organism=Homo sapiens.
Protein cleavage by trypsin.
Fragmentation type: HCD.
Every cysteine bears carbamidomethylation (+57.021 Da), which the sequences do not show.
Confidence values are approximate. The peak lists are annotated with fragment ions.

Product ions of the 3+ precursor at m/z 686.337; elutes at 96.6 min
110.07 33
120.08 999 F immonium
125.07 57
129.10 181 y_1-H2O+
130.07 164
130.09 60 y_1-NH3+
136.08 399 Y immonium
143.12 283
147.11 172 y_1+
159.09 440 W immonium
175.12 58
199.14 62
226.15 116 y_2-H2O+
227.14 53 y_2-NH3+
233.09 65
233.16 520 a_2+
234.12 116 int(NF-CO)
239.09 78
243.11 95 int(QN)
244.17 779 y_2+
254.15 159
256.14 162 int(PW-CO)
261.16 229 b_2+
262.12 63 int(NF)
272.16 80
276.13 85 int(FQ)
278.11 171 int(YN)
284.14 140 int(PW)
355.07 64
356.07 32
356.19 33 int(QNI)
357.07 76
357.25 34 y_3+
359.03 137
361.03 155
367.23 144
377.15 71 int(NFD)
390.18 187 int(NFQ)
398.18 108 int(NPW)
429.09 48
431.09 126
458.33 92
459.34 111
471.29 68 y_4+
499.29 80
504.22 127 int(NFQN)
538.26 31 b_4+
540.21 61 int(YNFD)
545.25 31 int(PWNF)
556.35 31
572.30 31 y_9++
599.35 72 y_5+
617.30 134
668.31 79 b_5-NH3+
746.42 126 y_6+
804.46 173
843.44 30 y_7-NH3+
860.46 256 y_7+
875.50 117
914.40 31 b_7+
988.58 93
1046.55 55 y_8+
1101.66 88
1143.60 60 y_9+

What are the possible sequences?
- FLYNFDNPWNFQNIPK (0.99)

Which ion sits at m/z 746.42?
m/z 746.42 is due to y_6+, that is, the last 6 residues (FQNIPK), charge 1+.